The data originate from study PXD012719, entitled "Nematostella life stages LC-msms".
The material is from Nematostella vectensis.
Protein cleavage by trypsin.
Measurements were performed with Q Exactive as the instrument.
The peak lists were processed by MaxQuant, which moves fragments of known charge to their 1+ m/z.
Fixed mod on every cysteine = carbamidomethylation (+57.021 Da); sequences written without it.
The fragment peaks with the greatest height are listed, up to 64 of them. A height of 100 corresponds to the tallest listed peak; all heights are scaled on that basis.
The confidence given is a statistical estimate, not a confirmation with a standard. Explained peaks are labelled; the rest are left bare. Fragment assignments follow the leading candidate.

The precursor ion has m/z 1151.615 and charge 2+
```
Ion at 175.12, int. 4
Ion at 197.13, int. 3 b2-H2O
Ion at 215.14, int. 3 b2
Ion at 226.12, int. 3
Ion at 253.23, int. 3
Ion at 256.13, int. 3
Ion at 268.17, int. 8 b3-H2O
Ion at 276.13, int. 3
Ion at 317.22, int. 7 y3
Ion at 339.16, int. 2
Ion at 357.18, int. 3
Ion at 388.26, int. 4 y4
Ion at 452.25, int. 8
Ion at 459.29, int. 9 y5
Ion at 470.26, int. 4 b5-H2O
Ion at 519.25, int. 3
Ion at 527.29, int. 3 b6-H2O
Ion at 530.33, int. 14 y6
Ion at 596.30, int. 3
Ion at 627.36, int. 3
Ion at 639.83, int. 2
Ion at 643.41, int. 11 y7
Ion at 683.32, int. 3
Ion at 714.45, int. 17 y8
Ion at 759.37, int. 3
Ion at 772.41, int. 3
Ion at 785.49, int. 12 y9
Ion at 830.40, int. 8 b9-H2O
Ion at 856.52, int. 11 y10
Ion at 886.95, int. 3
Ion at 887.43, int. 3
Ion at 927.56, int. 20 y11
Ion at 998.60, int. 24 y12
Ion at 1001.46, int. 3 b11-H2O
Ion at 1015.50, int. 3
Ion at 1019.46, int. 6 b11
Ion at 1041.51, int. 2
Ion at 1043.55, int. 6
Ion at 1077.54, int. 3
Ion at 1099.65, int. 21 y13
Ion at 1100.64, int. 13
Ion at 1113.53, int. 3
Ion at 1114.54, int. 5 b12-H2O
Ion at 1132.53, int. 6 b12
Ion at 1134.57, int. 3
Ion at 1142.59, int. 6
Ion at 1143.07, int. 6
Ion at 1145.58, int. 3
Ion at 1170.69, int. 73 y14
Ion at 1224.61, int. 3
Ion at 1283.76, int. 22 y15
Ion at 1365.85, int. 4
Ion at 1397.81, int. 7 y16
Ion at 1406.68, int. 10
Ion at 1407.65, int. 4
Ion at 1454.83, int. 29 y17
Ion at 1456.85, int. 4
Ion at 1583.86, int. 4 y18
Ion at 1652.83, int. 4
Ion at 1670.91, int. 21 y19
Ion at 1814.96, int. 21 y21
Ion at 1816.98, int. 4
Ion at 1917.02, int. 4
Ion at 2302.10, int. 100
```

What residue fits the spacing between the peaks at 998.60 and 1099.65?
The spacing of 101.05 matches threonine (T), whose residue mass is 101.05.

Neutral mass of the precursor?
2301.215 Da = 2 × (m/z − 1.00728).

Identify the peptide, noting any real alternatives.
ITATTGSSEGNIATAAAAALAAAAVK (prob. 0.99)

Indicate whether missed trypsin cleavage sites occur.
Missed sites: 0.